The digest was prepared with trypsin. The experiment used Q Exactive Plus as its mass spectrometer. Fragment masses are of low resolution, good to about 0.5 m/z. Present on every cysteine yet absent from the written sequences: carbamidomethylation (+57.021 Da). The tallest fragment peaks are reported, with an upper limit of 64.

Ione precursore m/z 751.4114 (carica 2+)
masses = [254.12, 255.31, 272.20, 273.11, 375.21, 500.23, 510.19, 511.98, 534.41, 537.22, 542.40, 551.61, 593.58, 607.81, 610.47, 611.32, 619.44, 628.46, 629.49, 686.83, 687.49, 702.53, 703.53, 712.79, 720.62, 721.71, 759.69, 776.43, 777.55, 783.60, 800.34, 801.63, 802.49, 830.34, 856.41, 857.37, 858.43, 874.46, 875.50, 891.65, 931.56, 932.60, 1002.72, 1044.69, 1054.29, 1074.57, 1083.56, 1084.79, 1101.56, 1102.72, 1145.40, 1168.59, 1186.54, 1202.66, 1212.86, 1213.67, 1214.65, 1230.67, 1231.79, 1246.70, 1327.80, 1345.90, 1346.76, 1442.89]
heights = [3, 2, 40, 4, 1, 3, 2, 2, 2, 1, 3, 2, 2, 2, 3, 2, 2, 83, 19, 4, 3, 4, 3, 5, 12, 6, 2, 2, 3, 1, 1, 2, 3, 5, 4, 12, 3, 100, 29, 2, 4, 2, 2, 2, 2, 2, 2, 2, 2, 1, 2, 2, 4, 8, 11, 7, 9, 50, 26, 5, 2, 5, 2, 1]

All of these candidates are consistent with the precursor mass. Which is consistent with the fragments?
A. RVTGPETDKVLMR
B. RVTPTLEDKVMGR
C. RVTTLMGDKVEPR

Option: C; peptide: RVTTLMGDKVEPR.

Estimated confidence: 99%
Annotation:
| m/z | ion |
|---|---|
| 254.12 | y2-H2O |
| 272.20 | y2 |
| 500.23 | y4 |
| 610.47 | y5-H2O |
| 628.46 | y5 |
| 629.49 | y5+i |
| 702.53 | b6 |
| 856.41 | b8-H2O |
| 857.37 | b8-NH3 |
| 858.43 | b8-NH3+i |
| 874.46 | b8 |
| 875.50 | b8+i |
| 931.56 | y8 |
| 932.60 | y8+i |
| 1044.69 | y9 |
| 1101.56 | b10 |
| 1102.72 | b10+i |
| 1202.66 | a11 |
| 1230.67 | b11 |
| 1231.79 | b11+i |
| 1246.70 | y11 |
| 1345.90 | y12 |
| 1346.76 | y12+i |